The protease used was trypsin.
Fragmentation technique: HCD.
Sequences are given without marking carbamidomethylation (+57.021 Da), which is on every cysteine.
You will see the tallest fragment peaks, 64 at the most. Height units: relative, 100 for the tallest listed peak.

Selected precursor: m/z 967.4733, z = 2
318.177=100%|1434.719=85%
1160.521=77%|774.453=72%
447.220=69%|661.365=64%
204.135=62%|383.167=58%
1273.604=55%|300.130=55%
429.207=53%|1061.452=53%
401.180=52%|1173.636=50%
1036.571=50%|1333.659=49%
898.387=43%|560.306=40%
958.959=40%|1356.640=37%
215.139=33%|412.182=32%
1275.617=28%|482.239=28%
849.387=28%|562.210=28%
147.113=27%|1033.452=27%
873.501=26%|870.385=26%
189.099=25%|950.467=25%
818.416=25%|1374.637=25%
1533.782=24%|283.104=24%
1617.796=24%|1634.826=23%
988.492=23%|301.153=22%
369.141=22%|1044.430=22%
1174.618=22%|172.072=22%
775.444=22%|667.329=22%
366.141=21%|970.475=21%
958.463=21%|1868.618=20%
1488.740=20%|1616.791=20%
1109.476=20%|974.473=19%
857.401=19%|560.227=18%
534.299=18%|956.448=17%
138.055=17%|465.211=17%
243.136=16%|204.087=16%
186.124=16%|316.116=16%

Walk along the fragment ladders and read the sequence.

Neutral mass 1932.932 Da (precursor m/z 967.4733, 2+).

For the y series, read from the C-terminus and start from water plus a proton (19.018):
y1 147.113: +128.095 = K
y2 204.135: +57.022 = G
y3 318.177: +114.042 = N
y4 447.220: +129.043 = E
y5 560.306: +113.086 = L/I
y? 873.501: +313.195 = unidentified residues
y? 1036.571: +163.070 = Y
y? 1173.636: +137.065 = H
y? 1333.659: +160.023 = C(+57.02)
y? 1434.719: +101.060 = T
y? 1533.782: +99.063 = V
y? 1634.826: +101.044 = T
Step from the final y ion to the whole peptide (MH+): 299.11 = unidentified residues

b-ion series, N-terminus onward, starting at 1.007 (a proton):
b2 172.072: +171.065 = tentatively G + N, order unknown
b3 300.130: +128.058 = Q
b4 401.180: +101.050 = T
b? 898.387: +497.207 = unidentified residues
b? 1061.452: +163.065 = Y
b? 1160.521: +99.069 = V
b? 1273.604: +113.083 = L/I
b? 1374.637: +101.033 = T

That gives {171.065}QTVTCHYVLTLENGK; these steps do not settle the rest. Read L as L or I.

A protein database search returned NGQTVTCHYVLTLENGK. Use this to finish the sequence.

171.065 = NG (calculated 171.064)
Peptide mass: 1932.936 Da (calculated).

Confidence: 0.98
Fragment annotation: y1 +K (147.113) | y2 +G (204.135) | y3 +N (318.177) | y4 +E (447.220) | y5 +L (560.306) | y8 +VLT (873.501) | y9 +Y (1036.571) | y10 +H (1173.636) | y11 +C (1333.659) | y11++ (667.329) | y12 +T (1434.719) | y13 +V (1533.782) | y14 +T (1634.826) | b2 +NG (172.072) | b3 +Q (300.130) | b4 +T (401.180) | b8 (898.387) | b9 +Y (1061.452) | b10 +V (1160.521) | b11 +L (1273.604) | b12 +T (1374.637) | b14 +LE (1616.791) | y2-H2O (186.124) | y3-NH3 (301.153) | y4-H2O (429.207) | y14-NH3 (1617.796) | b3-NH3 (283.104) | b4-H2O (383.167) | b5-H2O (482.239) | b9-NH3 (1044.430) | b12-H2O (1356.640) | b15-NH3++ (857.401) | a9 (1033.452) | precursor-H2O++ (958.463) | precursor-NH3++ (958.959) | internal LT (215.139) | internal LE (243.136) | internal CHYV (560.227) | internal TCHY (562.210)